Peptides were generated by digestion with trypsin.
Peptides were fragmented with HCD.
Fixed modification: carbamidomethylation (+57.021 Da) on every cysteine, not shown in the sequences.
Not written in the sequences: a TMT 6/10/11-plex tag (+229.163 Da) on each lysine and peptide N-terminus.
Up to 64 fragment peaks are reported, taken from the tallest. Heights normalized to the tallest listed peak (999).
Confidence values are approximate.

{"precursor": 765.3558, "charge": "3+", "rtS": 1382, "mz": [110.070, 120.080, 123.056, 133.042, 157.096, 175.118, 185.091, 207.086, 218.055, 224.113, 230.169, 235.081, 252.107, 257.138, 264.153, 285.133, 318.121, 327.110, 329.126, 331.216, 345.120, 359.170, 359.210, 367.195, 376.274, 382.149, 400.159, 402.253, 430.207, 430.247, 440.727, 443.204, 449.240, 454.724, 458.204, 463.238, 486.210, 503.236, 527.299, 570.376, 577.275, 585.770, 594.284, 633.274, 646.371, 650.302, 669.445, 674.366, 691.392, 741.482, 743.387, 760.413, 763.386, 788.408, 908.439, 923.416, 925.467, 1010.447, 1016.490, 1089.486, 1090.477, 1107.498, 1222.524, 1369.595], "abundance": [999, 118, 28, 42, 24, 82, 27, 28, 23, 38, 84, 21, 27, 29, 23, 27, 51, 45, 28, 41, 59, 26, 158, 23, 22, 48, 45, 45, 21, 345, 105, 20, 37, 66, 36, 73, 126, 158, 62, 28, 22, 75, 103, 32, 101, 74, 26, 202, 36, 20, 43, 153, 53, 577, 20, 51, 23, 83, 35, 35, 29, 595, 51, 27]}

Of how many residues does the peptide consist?
17 residues.

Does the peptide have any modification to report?
No reportable modification.

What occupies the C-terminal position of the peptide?
Arginine (R).

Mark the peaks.
y1 175.118, y4 503.236, y5 650.302, y6 763.386, y7 923.416, y8 1010.447, y9 1107.498, y10 1222.524, y11 1369.595, b1 359.210, b2 430.247, b3 527.299, b4 674.366, b5 788.408, b6 925.467, b6²⁺ 463.238, b8²⁺ 594.284, y2-NH3 318.121, y4-NH3 486.210, y5-NH3 633.274, y9-H2O 1089.486, y9-NH3 1090.477, b6-NH3 908.439, b6-NH3²⁺ 454.724, b8-NH3²⁺ 585.770, a1 331.216, a2 402.253, a4 646.371, a5 760.413, internal-PS-CO 157.096, internal-PS 185.091, internal-NH-CO 224.113, internal-NH 252.107, internal-HF-CO 257.138, internal-HF 285.133, internal-PSC-H2O 327.110, internal-PAC 329.126, internal-PSC 345.120, internal-PFN 359.170, internal-HFD 400.159, internal-APFN 430.207, internal-PSCL 458.204, H immonium 110.070, F immonium 120.080, C(cam) immonium 133.042, intact tag 230.169

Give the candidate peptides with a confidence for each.
EAPFNHFDPSCLFPACR
Estimated confidence: 0.99
Other candidates: none

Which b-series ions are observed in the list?
b1, b2, b3, b4, b5, b6 and b8.

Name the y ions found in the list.
y1, y4, y5, y6, y7, y8, y9, y10 and y11.

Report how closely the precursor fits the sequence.
Referenced to the computed m/z of 765.3610, the error is -6.8 ppm.

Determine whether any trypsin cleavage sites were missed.
There are none.